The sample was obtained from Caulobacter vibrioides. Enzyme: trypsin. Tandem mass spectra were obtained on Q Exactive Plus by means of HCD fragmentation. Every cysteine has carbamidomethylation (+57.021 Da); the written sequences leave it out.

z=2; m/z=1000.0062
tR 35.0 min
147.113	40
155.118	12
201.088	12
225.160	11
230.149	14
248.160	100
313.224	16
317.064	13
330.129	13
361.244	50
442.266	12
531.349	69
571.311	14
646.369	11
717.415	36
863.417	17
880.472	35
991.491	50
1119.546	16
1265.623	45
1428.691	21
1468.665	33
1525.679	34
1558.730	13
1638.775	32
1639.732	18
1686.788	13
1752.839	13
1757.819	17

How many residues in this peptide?
17 amino acid residues.

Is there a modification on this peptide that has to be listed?
No, none.

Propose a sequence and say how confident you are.
KLAEEYEQQYADGLITK (prob. 99%)

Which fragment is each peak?
248.160 y2, 531.349 y5, 991.491 b8, 361.244 y3, 1265.623 y11, 147.113 y1, 717.415 y7, 880.472 y8, 1525.679 b13, 1468.665 b12, 1638.775 b14, 1428.691 y12, 863.417 b7, 1757.819 y15, 1119.546 b9, 313.224 b3, 230.149 y2-H2O, 571.311 b5, 1686.788 y14, 330.129 int. AEE, 201.088 int. AE, 442.266 b4, 225.160 b2-NH3, 646.369 y6